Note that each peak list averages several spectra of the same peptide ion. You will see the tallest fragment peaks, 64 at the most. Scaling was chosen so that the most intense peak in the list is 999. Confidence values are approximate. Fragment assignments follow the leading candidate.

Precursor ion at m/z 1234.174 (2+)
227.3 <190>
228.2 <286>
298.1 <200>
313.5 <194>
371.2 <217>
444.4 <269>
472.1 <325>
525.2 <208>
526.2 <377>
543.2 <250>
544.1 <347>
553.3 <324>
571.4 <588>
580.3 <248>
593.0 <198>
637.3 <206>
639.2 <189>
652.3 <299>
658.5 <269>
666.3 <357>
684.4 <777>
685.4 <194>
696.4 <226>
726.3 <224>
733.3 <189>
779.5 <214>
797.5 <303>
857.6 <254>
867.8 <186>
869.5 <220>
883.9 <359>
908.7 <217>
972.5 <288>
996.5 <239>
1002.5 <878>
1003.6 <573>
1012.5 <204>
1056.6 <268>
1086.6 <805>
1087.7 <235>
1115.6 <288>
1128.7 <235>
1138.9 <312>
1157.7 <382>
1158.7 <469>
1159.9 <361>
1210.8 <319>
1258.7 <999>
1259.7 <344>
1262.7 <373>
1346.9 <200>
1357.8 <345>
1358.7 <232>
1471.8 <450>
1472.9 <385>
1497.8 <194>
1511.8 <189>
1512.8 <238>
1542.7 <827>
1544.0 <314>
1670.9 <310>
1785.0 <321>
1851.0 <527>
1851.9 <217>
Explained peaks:
- y4, 444.4
- y6, 658.5
- y8, 857.6
- y9, 972.5
- y10, 1086.6
- y11, 1157.7
- y12, 1258.7
- y13, 1357.8
- y14, 1471.8
- y15, 1542.7
- y16, 1670.9
- b4, 371.2
- b6, 571.4
- b7, 684.4
- b8, 797.5
- b10, 996.5
- b6-H2O, 553.3
- b8-H2O, 779.5
- a3, 228.2
- y5 or a6, 543.2
- b7 isotope, 685.4
- y10 isotope, 1087.7
- y12 isotope, 1259.7
- y13 isotope, 1358.7
- y14 isotope, 1472.9
Peptide matches:
1. ALADTVLLQANVTANDAQDVALLK | 0.99
Elemental formula: C107H183N29O37 | Share of listed intensity explained: 46% | Backbone bonds with an ion: 14 of 23

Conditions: Sample: Escherichia coli. The spectra were recorded with HCD fragmentation. Fragment tolerance: 0.5 m/z.